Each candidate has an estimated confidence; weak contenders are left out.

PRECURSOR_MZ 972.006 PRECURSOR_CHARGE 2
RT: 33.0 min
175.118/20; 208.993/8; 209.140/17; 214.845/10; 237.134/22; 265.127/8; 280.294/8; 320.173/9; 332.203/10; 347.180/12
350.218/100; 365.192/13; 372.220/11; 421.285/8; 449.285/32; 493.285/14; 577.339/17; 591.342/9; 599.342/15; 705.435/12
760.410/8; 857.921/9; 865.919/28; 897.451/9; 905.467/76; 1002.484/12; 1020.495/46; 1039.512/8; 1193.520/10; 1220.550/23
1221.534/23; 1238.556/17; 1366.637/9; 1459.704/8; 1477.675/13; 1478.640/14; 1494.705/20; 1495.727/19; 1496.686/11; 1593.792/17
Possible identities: {"LVHVQKW(diox)DGQETTLTR": 0.90}
Modified residues: dioxidation on W7
Elemental formula: C84H135N25O28
Matched intensity: 77%
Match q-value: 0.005
Protein: Fatty acid-binding protein, heart (Fabp3, P07483)
Location: 92-107
Taxon: Rattus norvegicus
Observed mass: 1941.997 Da
Residues whose order the peaks leave open: L1-V2, G9-E11, T12-T15
Interpreted peaks: y(1) 175.118, int VH-CO 209.140, int VH 237.134, b(3)-H2O 332.203, b(3) 350.218, int HVQ 365.192, y(3)-NH3 372.220, b(4) 449.285, int HVQK 493.285, b(5) 577.339, y(5) 591.342, b(6) 705.435, y(14)^2 865.919, y(8) 905.467, y(9)-H2O 1002.484, y(9) 1020.495, y(10)-H2O 1220.550, y(10)-NH3 1221.534, y(10) 1238.556, y(11) 1366.637, y(12)-NH3 1477.675, y(12) 1494.705, y(13) 1593.792

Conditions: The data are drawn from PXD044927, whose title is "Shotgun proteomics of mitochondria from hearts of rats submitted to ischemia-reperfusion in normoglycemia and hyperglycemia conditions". The specimen is from Rattus norvegicus. Sample details: material: cardiac mitochondria; treatment: ex vivo ischemia-reperfusion; medium: hyperglycemic Krebs-Henseleit buffer. Digest: trypsin. Recorded on Q Exactive HF.